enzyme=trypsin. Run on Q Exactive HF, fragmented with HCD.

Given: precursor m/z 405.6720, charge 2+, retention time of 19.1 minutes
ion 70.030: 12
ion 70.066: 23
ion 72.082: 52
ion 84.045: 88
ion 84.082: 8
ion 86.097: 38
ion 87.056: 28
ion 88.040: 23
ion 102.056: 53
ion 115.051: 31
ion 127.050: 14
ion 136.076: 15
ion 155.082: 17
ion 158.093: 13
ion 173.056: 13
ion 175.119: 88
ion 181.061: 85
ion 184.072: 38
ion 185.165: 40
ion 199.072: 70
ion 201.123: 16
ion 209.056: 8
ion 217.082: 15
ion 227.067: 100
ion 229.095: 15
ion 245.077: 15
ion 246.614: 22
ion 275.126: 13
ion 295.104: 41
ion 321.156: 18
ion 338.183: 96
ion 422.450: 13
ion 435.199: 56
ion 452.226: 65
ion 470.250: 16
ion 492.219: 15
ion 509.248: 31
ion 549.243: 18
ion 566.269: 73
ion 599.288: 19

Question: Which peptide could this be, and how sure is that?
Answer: EDGGNYR (confidence 0.99)

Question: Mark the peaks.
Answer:
m/z 227.067: b2-H2O
m/z 338.183: y2
m/z 84.045: imm E-H2O
m/z 175.119: y1
m/z 566.269: y5
m/z 452.226: y3
m/z 435.199: y3-NH3
m/z 102.056: a1
m/z 509.248: y4
m/z 115.051: internal GG
m/z 87.056: imm N
m/z 88.040: imm D
m/z 246.614: y4-NH3²⁺
m/z 549.243: y5-NH3
m/z 321.156: y2-NH3
m/z 492.219: y4-NH3
m/z 217.082: a2
m/z 229.095: internal GGN
m/z 245.077: b2
m/z 136.076: imm Y
m/z 275.126: y5-NH3²⁺
m/z 158.093: y1-NH3
m/z 173.056: internal DG

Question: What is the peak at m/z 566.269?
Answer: The identity of the m/z 566.269 peak is y5: the last 5 residues (GGNYR), charge 1+.

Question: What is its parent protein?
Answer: Bent, isoform F (bt, D1YSG0), residues 403 to 409; number of other genes with the same peptide: 2.

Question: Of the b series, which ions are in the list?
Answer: b2.